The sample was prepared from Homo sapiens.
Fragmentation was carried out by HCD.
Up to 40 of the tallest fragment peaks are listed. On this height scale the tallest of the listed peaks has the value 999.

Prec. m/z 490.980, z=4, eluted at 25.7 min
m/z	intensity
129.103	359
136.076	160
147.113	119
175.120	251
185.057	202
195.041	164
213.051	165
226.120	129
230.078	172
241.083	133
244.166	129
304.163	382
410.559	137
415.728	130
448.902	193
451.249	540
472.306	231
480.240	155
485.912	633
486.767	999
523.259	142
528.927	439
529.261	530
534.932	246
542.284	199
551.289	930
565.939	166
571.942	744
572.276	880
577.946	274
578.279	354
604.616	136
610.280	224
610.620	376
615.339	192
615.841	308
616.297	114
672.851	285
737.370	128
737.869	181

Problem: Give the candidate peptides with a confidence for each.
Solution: DNEEEDKEAAQLREER, high

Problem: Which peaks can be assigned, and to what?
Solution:
- 175.120: y1+ +R
- 304.163: y2+ +E
- 415.728: y6++
- 451.249: y7++ +A
- 486.767: y8++ +A
- 551.289: y9++ +E
- 615.339: y10++ +K
- 410.559: y10+++
- 672.851: y11++ +D
- 448.902: y11+++
- 737.370: y12++ +E
- 534.932: y13+++ +E
- 577.946: y14+++ +E
- 230.078: b2+ +DN
- 572.276: y4-NH3+
- 542.284: y9-H2O++
- 213.051: b2-NH3+
- 578.279: y14+++ M+1
- 737.869: y12++ M+1